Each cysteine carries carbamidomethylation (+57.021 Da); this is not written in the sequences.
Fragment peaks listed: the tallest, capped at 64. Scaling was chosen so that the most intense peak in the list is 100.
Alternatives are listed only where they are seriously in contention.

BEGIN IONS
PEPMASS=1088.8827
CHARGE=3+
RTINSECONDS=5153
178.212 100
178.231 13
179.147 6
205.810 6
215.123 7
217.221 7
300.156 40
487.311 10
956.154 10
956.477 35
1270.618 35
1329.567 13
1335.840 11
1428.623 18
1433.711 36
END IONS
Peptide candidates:
1) [Acetyl]-SIGVPIK[GG]VLHEAEGHIVTCETNTGEVYR - 60%
Matched peaks:
m/z 300.156: b3
m/z 1329.567: y11
m/z 1428.623: y12
m/z 1433.711: y24 2+

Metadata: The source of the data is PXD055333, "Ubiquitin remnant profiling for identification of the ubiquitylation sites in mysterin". The sample material stems from Homo sapiens. Conditions of this sample: strain: HEK293T; material: cells; genotype: mysterin wild type overexpression; extract: K-ε-GG ubiquitin remnant peptide enrichment. The digesting enzyme was trypsin. For these measurements the instrument was Orbitrap Fusion Lumos and fragmentation was done by HCD.